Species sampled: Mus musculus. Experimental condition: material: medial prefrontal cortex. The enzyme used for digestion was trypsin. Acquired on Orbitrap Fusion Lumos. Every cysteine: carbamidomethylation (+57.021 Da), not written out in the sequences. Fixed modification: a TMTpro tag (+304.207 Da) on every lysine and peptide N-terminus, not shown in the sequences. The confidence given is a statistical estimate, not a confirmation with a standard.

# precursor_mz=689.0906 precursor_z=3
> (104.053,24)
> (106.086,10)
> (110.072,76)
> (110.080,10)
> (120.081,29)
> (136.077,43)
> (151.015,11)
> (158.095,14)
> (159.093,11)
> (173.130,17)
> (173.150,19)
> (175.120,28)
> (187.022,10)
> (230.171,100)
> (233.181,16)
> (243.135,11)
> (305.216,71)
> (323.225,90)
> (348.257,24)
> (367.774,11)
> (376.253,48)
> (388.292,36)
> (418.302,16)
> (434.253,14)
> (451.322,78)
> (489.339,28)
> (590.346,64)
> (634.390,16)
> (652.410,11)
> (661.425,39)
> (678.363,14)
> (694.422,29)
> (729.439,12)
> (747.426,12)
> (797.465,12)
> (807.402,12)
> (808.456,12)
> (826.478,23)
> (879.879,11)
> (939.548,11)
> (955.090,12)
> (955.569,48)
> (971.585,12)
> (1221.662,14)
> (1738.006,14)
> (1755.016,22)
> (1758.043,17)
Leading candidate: ALYSSIKNEK, probability 99%
Formula: C75[13C]21H160N16[15N]6O26
Protein: PH and SEC7 domain-containing protein 1 (Psd, Q5DTT2)
Taxon: Mus musculus
Precursor neutral mass: 2064.250 Da
Order not fixed by the main ion series: N8-E9
Labelled peaks: 136.077 imm(Y), 305.216 cleaved tag, 348.257 a1, 376.253 b1, 451.322 y1, 489.339 b2, 634.390 b3-H2O, 652.410 b3, 694.422 y3, 808.456 b5-H2O, 826.478 b5, 939.548 b6